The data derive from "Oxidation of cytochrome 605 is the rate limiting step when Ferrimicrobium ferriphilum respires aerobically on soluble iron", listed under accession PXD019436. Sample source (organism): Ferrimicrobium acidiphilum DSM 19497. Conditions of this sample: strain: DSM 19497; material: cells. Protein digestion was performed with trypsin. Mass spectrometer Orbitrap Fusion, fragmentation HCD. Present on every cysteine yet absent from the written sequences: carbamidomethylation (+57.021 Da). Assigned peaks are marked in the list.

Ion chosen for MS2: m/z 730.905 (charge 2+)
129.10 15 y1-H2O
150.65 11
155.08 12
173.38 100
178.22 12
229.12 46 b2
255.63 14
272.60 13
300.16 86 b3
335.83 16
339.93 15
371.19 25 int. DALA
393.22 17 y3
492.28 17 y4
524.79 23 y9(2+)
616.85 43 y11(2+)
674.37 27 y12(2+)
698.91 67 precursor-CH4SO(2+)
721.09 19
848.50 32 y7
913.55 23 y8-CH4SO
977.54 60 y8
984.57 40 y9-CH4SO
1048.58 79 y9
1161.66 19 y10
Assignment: LDALAEDKLVM(+15.99)VK - 99%
Modified residues: oxidation on M11; Elemental formula: C64H113N15O21S; Share of listed intensity explained: 74%; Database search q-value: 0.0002; From protein: fructose-bisphosphate aldolase (fda1, A0A0D8FXD3); Organism: Ferrimicrobium acidiphilum; Precursor neutral mass: 1459.795 Da